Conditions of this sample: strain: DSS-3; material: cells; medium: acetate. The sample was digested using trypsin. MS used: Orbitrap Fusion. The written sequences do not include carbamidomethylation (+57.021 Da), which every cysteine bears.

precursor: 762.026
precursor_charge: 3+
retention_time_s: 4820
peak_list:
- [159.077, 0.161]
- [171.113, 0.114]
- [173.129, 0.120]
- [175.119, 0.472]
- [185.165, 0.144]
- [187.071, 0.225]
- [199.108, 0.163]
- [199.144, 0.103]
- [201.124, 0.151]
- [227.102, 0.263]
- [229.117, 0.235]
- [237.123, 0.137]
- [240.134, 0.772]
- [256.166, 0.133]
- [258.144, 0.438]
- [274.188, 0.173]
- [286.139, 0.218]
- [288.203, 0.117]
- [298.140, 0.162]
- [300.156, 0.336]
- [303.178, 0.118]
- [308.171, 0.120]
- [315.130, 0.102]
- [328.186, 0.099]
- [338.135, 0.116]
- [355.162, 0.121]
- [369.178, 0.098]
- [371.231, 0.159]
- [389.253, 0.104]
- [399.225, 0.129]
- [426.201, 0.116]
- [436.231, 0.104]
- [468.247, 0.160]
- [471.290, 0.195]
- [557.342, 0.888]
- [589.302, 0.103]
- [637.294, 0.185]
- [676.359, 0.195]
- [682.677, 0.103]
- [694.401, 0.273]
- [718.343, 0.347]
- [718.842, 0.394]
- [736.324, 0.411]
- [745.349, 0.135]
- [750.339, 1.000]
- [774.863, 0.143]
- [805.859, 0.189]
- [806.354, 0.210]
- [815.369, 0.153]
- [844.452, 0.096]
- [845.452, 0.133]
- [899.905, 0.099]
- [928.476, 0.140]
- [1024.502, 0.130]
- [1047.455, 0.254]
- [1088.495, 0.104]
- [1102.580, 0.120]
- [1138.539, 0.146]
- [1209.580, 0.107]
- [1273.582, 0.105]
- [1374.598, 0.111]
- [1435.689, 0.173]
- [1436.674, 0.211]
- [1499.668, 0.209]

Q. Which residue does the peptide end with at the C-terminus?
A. That is arginine (R).

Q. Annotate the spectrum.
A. 159.08 b2, 175.12 y1, 187.07 internal-DA, 199.11 internal-EP-CO, 201.12 internal-LD-CO, 227.10 internal-EP, 229.12 internal-LD, 240.13 b3-H2O, 258.14 b3, 286.14 internal-DAV, 288.20 y2, 298.14 internal-PEA, 300.16 internal-LDA, 315.13 internal-EAN, 328.19 internal-VLD, 371.23 b4, 389.25 y3, 399.23 internal-VLDA, 468.25 b5-H2O, 557.34 y5, 637.29 y11^2, 694.40 y6, 718.34 y13-CH4SO^2, 718.84 y13-CH4SO^2+i, 750.34 y13^2, 805.86 y14-H2O^2, 806.35 y14-NH3^2, 899.91 y16^2, 928.48 y8, 1024.50 y9-CH4SO, 1088.50 y9, 1138.54 y10-CH4SO, 1209.58 y11-CH4SO, 1273.58 y11, 1499.67 y13

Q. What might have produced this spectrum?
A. ASVLDAVEPEANCSM[Oxidation]HPATLR
P(correct): 99%
Likely also present: AVHGALQPEFPNLK (2+, m/z 760.92): 171.11 b2, 308.17 b3, 436.23 b5, 471.29 y4, 844.45 y7